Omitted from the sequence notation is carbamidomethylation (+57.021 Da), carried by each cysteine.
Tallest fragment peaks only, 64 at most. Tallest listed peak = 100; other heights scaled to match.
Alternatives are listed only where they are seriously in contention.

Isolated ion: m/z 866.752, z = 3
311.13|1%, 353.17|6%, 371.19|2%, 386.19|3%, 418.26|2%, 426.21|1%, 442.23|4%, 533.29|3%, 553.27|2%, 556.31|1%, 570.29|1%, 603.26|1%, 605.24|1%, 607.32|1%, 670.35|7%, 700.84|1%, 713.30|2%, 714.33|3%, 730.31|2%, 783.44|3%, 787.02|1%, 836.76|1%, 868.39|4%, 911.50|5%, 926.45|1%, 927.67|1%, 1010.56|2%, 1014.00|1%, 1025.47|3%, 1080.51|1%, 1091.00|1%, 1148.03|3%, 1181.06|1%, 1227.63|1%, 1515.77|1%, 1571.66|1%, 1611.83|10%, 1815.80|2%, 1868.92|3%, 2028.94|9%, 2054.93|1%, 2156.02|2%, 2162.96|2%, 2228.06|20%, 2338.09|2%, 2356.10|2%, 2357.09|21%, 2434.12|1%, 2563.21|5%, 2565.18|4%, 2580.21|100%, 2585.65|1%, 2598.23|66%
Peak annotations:
mz,ion
418.26,y4
533.29,y5 +D
670.35,y6 +H
783.44,y7 +I
911.50,y8 +Q
1010.56,y9 +V
556.31,y10(2+) +T
1611.83,y14
1868.92,y16 +QE
2028.94,y17 +C
2228.06,y19 +AQ
2357.09,y20 +E
371.19,b3 +QLE
442.23,b4 +A
570.29,b5 +Q
730.31,b6 +C
1815.80,b15
1091.00,b18(2+) +IHD
926.45,y16-NH3(2+)
553.27,b5-NH3
713.30,b6-NH3
1571.66,b13-NH3
2162.96,b18-H2O
2434.12,b21-H2O
2598.23,precursor
386.19,PCK internal
Peptide call: QLEAQCQEPCKDTVQIHDITGK
Estimated confidence: near certain, 99%
Modified residues: only the fixed ones
Chemical formula: C107H176N32O39S2
Monoisotopic mass: 2597.2214 Da
Backbone bonds with an ion: 13 of 21
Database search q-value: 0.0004

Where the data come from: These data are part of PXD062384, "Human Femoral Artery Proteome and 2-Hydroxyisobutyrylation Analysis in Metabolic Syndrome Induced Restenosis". The sample is from Homo sapiens. The study examines how metabolic syndrome relates to restenosis after stenting in peripheral arterial disease, profiling the proteome and lysine 2-hydroxyisobutyrylation (Khib) in human femoral artery tissue. Whole-proteome and Khib-modified peptide analyses were performed on restenotic vessels from patients with and without metabolic syndrome. Protease for the digest: trypsin. The instrument was timsTOF Pro. Peaks come from MaxQuant's processed lists, in which most multiply charged fragments are given as 1+.